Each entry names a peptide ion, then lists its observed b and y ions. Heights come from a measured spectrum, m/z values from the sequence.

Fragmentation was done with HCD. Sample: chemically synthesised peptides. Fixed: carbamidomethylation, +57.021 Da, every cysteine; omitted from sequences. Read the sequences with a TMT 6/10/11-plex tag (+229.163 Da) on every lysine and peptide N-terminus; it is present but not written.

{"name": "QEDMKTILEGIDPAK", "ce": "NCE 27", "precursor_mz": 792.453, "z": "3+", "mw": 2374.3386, "mz": [358.229, 376.276, 487.271, 544.366, 596.326, 602.298, 652.868, 659.393, 709.410, 773.931, 802.442, 829.498, 858.984, 887.531, 916.497, 945.045, 958.541, 1071.625], "I": [26, 77, 26, 819, 51, 128, 230, 179, 205, 359, 179, 128, 256, 205, 999, 51, 77, 51], "label": ["b1", "y1", "b2", "y3", "b6^2+", "b3", "b7^2+", "y4", "b8^2+", "b9^2+", "b10^2+", "y6", "b11^2+", "y12^2+", "b12^2+", "y13^2+", "y7", "y8"]}

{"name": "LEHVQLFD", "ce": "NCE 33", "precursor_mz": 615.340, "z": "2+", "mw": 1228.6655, "mz": [281.113, 343.254, 354.716, 394.197, 418.745, 472.297, 475.287, 522.256, 548.821, 609.356, 708.424, 836.483, 949.567], "I": [60, 20, 130, 10, 999, 70, 270, 10, 20, 240, 180, 60, 10], "label": ["y2", "b1", "b4^2+", "y3", "b5^2+", "b2", "b6^2+", "y4", "b7^2+", "b3", "b4", "b5", "b6"]}

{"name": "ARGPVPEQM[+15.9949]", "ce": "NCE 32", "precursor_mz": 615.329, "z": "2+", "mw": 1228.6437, "mz": [166.053, 294.112, 301.207, 355.729, 404.256, 457.308, 468.777, 514.330, 520.207, 532.806, 611.383, 710.451, 936.546, 1064.605], "I": [180, 130, 30, 190, 110, 100, 719, 60, 649, 999, 20, 949, 410, 160], "label": ["y1", "y2", "b1", "b5^2+", "b6^2+", "b2", "b7^2+", "b3", "y4", "b8^2+", "b4", "b5", "b7", "b8"]}